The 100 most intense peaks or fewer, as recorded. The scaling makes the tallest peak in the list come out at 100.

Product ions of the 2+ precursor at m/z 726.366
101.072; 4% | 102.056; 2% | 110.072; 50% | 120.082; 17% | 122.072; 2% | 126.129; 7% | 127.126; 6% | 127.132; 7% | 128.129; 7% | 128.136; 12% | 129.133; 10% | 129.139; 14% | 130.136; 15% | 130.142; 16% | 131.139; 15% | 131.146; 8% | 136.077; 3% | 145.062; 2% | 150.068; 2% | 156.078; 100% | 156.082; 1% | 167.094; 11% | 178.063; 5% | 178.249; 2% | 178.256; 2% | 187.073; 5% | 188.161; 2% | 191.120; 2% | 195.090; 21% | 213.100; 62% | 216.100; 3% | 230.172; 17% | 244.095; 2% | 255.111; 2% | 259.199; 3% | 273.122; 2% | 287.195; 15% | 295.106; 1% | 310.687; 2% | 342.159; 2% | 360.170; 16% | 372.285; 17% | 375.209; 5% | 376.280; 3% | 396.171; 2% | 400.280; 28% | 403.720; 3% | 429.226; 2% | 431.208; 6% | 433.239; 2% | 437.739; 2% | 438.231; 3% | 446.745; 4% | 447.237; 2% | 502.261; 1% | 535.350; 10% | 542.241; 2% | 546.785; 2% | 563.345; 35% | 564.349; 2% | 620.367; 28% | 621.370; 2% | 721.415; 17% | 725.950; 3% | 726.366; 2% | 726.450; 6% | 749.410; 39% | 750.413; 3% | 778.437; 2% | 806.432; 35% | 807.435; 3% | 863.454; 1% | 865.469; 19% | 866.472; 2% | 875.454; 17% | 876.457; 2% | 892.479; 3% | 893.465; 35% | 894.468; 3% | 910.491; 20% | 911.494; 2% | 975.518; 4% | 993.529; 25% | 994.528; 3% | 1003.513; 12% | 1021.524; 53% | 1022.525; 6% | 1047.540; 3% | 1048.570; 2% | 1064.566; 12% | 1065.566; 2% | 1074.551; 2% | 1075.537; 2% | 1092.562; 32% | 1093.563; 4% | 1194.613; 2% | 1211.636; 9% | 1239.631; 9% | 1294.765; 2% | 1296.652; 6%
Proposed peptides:
1. [+229.1629]-GLYGEGSQAFGH | 0.99
Modified residues: a TMT 6/10/11-plex tag on the N-terminus
Chemical formula: C62[13C]4H95N16[15N]O20
Matched intensity: 89%
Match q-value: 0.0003
Organism: Desulfitobacterium hafniense
Specificity: one end was not made by the enzyme
Order not fixed by the main ion series: none
Interpreted peaks:
156.078  y1
213.100  y2
360.170  y3
431.208  y4
287.195  b1
400.280  b2
563.345  b3
620.367  b4
749.410  b5
806.432  b6
893.465  b7
1021.524  b8
1092.562  b9
1239.631  b10
1296.652  b11
195.090  y2-H2O
342.159  y3-H2O
542.241  y5-NH3
875.454  b7-H2O
1003.513  b8-H2O
1074.551  b9-H2O
1075.537  b9-NH3
259.199  a1
372.285  a2
535.350  a3
721.415  a5
778.437  a6
865.469  a7
993.529  a8
1064.566  a9
1211.636  a10
726.366  p++
145.062  internal GS
187.073  internal GE
216.100  internal SQ
244.095  internal GEG
255.111  internal GSQ-H2O
273.122  internal GSQ
101.072  Imm-Q
102.056  Imm-E
110.072  Imm-H
120.082  Imm-F
136.077  Imm-Y
230.172  intact tag
126.129  reporter ion
127.126  reporter ion
127.132  reporter ion
128.129  reporter ion
128.136  reporter ion
129.133  reporter ion
129.139  reporter ion
130.136  reporter ion
130.142  reporter ion
131.139  reporter ion
131.146  reporter ion
564.349  b3 isotope
621.370  b4 isotope
750.413  b5 isotope
807.435  b6 isotope
866.472  a7 isotope
876.457  b7-H2O isotope
894.468  b7 isotope
994.528  a8 isotope
1022.525  b8 isotope
1065.566  a9 isotope
1093.563  b9 isotope

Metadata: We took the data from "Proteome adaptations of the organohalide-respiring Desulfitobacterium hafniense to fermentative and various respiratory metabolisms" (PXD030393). Source organism: Desulfitobacterium hafniense DCB-2. Conditions of this sample: strain: DCB-2; material: cells; extract: OFF-Gel peptide fraction; fraction: 05. For digestion, trypsin was used. Instrument: Orbitrap Fusion Lumos, HCD.